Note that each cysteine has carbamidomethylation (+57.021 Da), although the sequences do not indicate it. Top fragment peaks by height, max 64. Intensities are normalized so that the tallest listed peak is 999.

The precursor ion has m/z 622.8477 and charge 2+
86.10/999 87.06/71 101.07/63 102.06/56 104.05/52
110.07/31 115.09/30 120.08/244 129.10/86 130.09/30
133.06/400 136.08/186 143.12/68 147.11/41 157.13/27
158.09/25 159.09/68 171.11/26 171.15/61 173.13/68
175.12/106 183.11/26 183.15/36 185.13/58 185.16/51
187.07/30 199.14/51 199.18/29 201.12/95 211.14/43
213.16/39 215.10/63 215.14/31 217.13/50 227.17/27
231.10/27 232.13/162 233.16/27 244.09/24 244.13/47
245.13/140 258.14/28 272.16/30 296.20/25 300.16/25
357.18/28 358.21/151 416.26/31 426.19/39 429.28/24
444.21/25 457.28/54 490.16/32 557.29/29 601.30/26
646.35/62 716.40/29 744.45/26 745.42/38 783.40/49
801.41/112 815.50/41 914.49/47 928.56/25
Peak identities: 133.06: y1 | 232.13: y2 | 201.12: b2 | 557.29: b6 | 801.41: b8 | 914.49: b9 | 215.10: y2-NH3 | 183.11: b2-H2O | 296.20: b3-H2O | 783.40: b8-H2O | 173.13: a2 | 143.12: LG-CO internal | 171.11: LG internal | 171.15: VV-CO internal | 185.16: IV-CO internal | 187.07: GE internal | 199.14: VV internal | 213.16: IV internal | 217.13: PF-CO internal | 244.09: GGE internal | 245.13: PF internal | 258.14: SLG internal | 357.18: LGGE internal | 358.21: PFI internal | 457.28: PFIV internal | 86.10: immonium L/I | 87.06: immonium N | 102.06: immonium E | 120.08: immonium F
ID: LSLGGEPFIVVN
Confidence in the match: 99%
Alternatives: none
Modified residues: none; Theoretical neutral mass: 1243.6812 Da; Mass error: -0.3 ppm; Share of listed intensity explained: 68%; Bonds covered: 6 of 11; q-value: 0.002; Protein match: Ribosomal protein S8 (rps8, F1DGN4); Location: 114-125; Neutral mass: 1243.681 Da

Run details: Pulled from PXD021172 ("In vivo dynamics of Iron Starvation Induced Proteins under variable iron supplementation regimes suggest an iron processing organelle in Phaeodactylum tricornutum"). Source species: Phaeodactylum tricornutum. The sample: material: cells. The proteins underwent trypsin digestion. MS/MS acquired on Q Exactive Plus.